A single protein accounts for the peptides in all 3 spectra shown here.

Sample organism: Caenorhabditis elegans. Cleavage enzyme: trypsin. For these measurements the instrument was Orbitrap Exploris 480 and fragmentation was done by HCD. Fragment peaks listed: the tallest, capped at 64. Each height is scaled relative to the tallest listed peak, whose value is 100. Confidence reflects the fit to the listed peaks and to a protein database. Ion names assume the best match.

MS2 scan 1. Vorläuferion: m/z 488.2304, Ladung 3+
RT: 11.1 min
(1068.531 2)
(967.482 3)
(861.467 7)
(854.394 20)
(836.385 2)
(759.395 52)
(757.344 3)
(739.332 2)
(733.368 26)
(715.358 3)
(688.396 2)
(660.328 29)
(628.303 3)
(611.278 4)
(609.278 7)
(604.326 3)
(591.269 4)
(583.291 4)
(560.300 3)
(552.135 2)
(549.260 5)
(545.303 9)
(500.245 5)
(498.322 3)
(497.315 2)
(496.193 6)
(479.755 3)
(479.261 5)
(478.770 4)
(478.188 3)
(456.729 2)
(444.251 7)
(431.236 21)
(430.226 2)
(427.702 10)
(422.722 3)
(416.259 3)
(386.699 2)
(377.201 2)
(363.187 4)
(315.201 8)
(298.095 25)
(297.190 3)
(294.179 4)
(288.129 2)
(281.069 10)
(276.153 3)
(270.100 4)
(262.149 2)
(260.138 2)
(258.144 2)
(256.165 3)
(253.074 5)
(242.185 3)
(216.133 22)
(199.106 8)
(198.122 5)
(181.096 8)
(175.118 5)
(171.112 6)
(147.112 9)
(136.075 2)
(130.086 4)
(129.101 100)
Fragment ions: 147.112: y1, 276.153: y2, 363.187: y3, 500.245: y4, 628.303: y5, 757.344: y6, 854.394: y7, 427.702: y7²⁺, 967.482: y8, 1068.531: y9, 583.291: y10²⁺, 298.095: b2, 496.193: b4, 609.278: b5, 129.101: y1-H2O, 130.086: y1-NH3, 258.144: y2-H2O, 611.278: y5-NH3, 739.332: y6-H2O, 836.385: y7-H2O, 478.188: b4-H2O, 591.269: b5-H2O, 270.100: a2
Assignment: C(+57.02)HPTLPEQHSEK
Confidence: almost certain

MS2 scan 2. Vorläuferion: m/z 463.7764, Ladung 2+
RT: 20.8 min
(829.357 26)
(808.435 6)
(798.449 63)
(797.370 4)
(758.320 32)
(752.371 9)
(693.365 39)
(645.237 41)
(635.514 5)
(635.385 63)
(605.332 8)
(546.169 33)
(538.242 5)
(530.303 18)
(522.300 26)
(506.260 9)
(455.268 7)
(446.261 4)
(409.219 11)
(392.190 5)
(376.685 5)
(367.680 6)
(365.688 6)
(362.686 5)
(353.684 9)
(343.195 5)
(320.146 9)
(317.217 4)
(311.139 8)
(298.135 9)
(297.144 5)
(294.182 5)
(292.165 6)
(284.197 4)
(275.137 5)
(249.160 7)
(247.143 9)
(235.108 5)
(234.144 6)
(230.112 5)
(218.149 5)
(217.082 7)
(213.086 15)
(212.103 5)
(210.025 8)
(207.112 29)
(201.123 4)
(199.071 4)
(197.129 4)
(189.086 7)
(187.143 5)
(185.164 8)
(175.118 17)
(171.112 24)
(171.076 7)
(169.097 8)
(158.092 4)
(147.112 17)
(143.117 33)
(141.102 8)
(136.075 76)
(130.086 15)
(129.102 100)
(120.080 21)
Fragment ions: 175.118: y1, 409.219: y3, 522.300: y4, 635.385: y5, 798.449: y6, 292.165: b2, 158.092: y1-NH3, 392.190: y3-NH3, 275.137: b2-NH3, 136.075: immonium Y
Assignment: KYIIYAR
Confidence: almost certain

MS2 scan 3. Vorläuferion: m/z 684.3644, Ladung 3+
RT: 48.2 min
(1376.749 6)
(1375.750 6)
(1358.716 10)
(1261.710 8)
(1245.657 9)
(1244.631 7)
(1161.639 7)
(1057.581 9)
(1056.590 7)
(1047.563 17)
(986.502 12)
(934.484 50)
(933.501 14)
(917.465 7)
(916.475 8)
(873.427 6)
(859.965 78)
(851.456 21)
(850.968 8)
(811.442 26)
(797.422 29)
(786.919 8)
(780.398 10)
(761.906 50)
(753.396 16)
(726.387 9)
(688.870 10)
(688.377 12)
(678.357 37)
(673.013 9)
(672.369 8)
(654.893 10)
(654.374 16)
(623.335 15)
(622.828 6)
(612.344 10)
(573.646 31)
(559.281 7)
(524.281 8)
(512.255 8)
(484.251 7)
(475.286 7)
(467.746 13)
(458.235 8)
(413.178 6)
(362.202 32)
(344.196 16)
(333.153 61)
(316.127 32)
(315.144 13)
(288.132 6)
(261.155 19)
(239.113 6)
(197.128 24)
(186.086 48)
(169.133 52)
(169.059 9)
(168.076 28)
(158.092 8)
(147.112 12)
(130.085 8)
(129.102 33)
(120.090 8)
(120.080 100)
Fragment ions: 147.112: y1, 261.155: y2, 362.202: y3, 475.286: y4, 612.344: y5, 726.387: y6, 797.422: y7, 934.484: y8, 467.746: y8²⁺, 1047.563: y9, 524.281: y9²⁺, 1261.710: y11, 1375.750: y12, 688.377: y12²⁺, 761.906: y13²⁺, 811.442: y14²⁺, 859.965: y15²⁺, 573.646: y15³⁺, 933.501: y16²⁺, 186.086: b2, 333.153: b3, 129.102: y1-H2O, 130.085: y1-NH3, 344.196: y3-H2O, 780.398: y7-NH3, 916.475: y8-H2O, 917.465: y8-NH3, 1358.716: y12-NH3, 753.396: y13-NH3²⁺, 850.968: y15-H2O²⁺, 851.456: y15-NH3²⁺, 168.076: b2-H2O, 169.059: b2-NH3, 315.144: b3-H2O, 316.127: b3-NH3, 413.178: b4-NH3, 512.255: b5-NH3, 873.427: b8-H2O, 986.502: b9-H2O, 158.092: a2, 678.357: parent-H2O³⁺, 169.133: internal PV-CO, 197.128: internal PV, 458.235: internal PVFN, 559.281: internal PVFNT, 672.369: internal PVFNTL, 120.080: immonium F, 1376.749: y12 13C
Assignment: QGFPVFNTLIHANHITNK
Confidence: almost certain

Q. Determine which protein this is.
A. DNA replication licensing factor MCM2 (mcm-2, Q9XXI9).

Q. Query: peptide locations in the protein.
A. QGFPVFNTLIHANHITNK (406-423), KYIIYAR (696-702), CHPTLPEQHSEK (705-716).

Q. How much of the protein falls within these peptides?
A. Residues covered: 37; residues in the protein: 881; coverage: 4%.